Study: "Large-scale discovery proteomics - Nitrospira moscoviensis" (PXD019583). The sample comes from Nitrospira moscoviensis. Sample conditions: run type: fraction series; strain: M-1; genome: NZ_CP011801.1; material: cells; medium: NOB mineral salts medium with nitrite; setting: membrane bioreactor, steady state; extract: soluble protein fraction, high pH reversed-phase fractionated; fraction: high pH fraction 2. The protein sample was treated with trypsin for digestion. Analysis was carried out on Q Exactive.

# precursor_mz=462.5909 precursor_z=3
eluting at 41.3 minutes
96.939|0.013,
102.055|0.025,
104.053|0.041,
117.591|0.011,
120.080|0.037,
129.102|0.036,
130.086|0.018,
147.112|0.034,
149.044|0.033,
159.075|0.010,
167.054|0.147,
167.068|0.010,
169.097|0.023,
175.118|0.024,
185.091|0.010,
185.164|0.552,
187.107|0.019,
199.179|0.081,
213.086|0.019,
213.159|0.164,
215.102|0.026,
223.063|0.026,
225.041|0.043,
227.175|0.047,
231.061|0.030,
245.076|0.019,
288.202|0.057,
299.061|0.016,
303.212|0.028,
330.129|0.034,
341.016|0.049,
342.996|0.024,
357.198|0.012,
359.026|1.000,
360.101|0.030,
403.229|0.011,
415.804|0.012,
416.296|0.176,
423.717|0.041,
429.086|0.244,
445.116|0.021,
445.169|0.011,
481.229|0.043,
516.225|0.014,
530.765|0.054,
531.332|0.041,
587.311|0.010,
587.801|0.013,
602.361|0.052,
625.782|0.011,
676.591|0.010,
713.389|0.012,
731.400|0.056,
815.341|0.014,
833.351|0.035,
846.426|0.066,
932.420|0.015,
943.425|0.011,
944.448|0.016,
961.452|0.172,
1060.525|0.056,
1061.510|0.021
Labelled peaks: 147.112 (y1), 303.212 (y2), 416.296 (y3), 602.361 (y5), 731.400 (y6), 846.426 (y7), 423.717 (y7++), 961.452 (y8), 481.229 (y8++), 1060.525 (y9), 530.765 (y9++), 587.311 (y10++), 213.159 (b2), 129.102 (y1-H2O), 130.086 (y1-NH3), 713.389 (y6-H2O), 357.198 (y6-H2O++), 185.164 (a2), 187.107 (internal VD-CO), 199.179 (internal LI-CO), 215.102 (internal VD), 227.175 (internal LI), 231.061 (internal DD), 245.076 (internal DE), 330.129 (internal VDD), 360.101 (internal DDE), 102.055 (imm(E))
Likeliest peptide: VLIVDDEADIRK
Probability correct: 0.99
Could also be: nothing close
Monoisotopic mass: 1384.7562 Da | Error: -3.8 ppm | Matched intensity: 48% | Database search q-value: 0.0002 | Source protein: Putative Response regulator, CheY-like (NITMOv2_4091, A0A0K2GHP0) | Precursor neutral mass: 1384.751 Da | Residues whose order the peaks leave open: V1-L2, A8-D9